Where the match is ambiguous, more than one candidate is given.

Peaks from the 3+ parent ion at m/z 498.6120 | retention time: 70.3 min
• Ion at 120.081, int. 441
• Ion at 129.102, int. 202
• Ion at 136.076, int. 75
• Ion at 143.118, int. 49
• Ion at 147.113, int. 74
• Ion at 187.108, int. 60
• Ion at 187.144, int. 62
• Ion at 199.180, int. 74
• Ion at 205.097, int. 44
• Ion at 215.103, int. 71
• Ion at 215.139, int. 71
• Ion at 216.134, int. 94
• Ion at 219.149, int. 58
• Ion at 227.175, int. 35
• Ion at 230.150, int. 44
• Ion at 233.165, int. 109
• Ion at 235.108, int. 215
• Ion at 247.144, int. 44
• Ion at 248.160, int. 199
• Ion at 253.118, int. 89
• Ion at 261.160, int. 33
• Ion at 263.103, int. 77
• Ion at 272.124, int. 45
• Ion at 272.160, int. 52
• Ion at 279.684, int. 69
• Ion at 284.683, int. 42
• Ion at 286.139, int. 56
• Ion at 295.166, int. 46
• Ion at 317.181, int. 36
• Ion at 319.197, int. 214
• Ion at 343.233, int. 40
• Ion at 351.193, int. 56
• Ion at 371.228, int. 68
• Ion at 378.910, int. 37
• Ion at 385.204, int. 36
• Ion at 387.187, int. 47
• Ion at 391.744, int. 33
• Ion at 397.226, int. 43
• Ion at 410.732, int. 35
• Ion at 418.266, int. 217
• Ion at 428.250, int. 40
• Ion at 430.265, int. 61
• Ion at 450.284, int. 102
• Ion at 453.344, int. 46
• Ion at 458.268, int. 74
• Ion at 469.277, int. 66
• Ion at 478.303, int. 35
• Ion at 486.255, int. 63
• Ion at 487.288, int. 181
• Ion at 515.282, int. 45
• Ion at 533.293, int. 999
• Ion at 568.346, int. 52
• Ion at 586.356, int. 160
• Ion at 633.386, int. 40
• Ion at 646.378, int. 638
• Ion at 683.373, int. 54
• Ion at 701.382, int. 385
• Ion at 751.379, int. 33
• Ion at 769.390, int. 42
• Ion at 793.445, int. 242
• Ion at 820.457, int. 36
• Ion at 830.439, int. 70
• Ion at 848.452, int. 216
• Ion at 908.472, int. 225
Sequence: SKTLGVDFIDVATK (99%)
Mods: none
Formula: C67H112N16O22
Monoisotopic mass: 1492.8137 Da
Intensity explained: 83%
Bond coverage: 12 of 13
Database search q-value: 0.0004
From protein: Carbamoyl-phosphate synthase [ammonia], mitochondrial (CPS1, P31327)
Location: 1268-1281
Taxon: Homo sapiens
Stretches of unproven order: S1-K2
Explained peaks: 120.081 [immonium F] | 129.102 [y(1)-18] | 147.113 [y(1)] | 187.108 [int(VD-28)] | 187.144 [int(TL-28)] | 215.103 [int(VD)] | 215.139 [int(TL)] | 216.134 [b(2)] | 230.150 [y(2)-18] | 233.165 [int(FI-28)] | 235.108 [int(DF-28)] | 248.160 [y(2)] | 261.160 [int(FI)] | 263.103 [int(DF)] | 272.124 [int(GVD)] | 272.160 [int(TLG)] | 286.139 [int(DVA)] | 317.181 [b(3)] | 319.197 [y(3)] | 343.233 [int(KTL)] | 351.193 [b(7)^2+] | 371.228 [int(TLGV)] | 387.187 [int(DVAT)] | 397.226 [y(7)^2+] | 418.266 [y(4)] | 430.265 [b(4)] | 469.277 [b(5)-18] | 487.288 [b(5)] | 515.282 [y(5)-18] | 533.293 [y(5)] | 568.346 [b(6)-18] | 586.356 [b(6)] | 646.378 [y(6)] | 683.373 [b(7)-18] | 701.382 [b(7)] | 793.445 [y(7)] | 820.457 [a(8)] | 830.439 [b(8)-18] | 848.452 [b(8)] | 908.472 [y(8)]

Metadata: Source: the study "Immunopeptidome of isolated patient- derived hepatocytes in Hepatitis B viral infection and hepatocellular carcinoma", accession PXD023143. Sample species: Homo sapiens. Which protease was used? None; the peptides were measured undigested. Instrument: Orbitrap Fusion Lumos, HCD.